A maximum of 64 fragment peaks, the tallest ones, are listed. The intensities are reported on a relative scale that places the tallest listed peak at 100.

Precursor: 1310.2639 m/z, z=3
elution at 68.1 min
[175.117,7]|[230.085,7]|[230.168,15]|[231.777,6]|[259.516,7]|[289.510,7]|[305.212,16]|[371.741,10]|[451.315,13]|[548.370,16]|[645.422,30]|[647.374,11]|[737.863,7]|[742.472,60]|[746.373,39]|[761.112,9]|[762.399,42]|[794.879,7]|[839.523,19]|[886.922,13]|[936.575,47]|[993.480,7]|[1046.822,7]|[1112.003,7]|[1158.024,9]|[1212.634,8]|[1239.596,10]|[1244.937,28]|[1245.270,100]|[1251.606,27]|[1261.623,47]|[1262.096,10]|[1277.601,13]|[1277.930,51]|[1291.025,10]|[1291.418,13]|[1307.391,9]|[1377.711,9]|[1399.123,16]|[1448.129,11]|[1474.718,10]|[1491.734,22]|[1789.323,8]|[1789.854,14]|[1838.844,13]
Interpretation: [TMTpro]-RADDFPVRDDPS[Phospho]DVT[Phospho]DEDEGPAEPPPPPK[TMTpro] - 90%
Modifications: a TMTpro tag on the N-terminus, phosphorylation on S12, phosphorylation on T15 and a TMTpro tag on K29 | Chemical formula: C151[13C]14H254N38[15N]4O64P2 | Precursor mass error: -1.0 ppm | Intensity explained: 50% | Bond coverage: 9 of 28 | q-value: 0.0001 | Protein match: Rab-like protein 6 (RABL6, Q3YEC7) | Protein positions: 585-613 | Species: Homo sapiens
Peak identities:
[175.117,7] = unknown|[230.085,7] = unknown|[230.168,15] = unknown|[231.777,6] = unknown|[259.516,7] = unknown|[289.510,7] = unknown|[305.212,16] = tag ion|[371.741,10] = y4++|[451.315,13] = y1|[548.370,16] = y2|[645.422,30] = y3|[647.374,11] = b3|[737.863,7] = b10-NH3++|[742.472,60] = y4|[746.373,39] = b10++|[761.112,9] = unknown|[762.399,42] = b4|[794.879,7] = unknown|[839.523,19] = y5|[886.922,13] = b13-H3PO4++|[936.575,47] = y6|[993.480,7] = unknown|[1046.822,7] = unknown|[1112.003,7] = unknown|[1158.024,9] = unknown|[1212.634,8] = unknown|[1239.596,10] = unknown|[1244.937,28] = unknown|[1245.270,100] = unknown|[1251.606,27] = unknown|[1261.623,47] = unknown|[1262.096,10] = unknown|[1277.601,13] = p-H3PO4+++|[1277.930,51] = p-H3PO4+++ iso1|[1291.025,10] = unknown|[1291.418,13] = unknown|[1307.391,9] = unknown|[1377.711,9] = unknown|[1399.123,16] = unknown|[1448.129,11] = unknown|[1474.718,10] = b10-NH3|[1491.734,22] = b10|[1789.323,8] = unknown|[1789.854,14] = unknown|[1838.844,13] = unknown

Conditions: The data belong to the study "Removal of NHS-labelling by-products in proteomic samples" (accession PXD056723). The study's record names Homo sapiens and Bos taurus. Conditions of this sample: strain: Expi293; material: cell line tryptic peptides; treatment: pooled quench conditions; extract: phosphopeptide enriched (Zr IMAC); pooled channels: Tris, hydroxylamine, methylamine quench. Peptides were generated by digestion with trypsin. Measured on Orbitrap Ascend (HCD).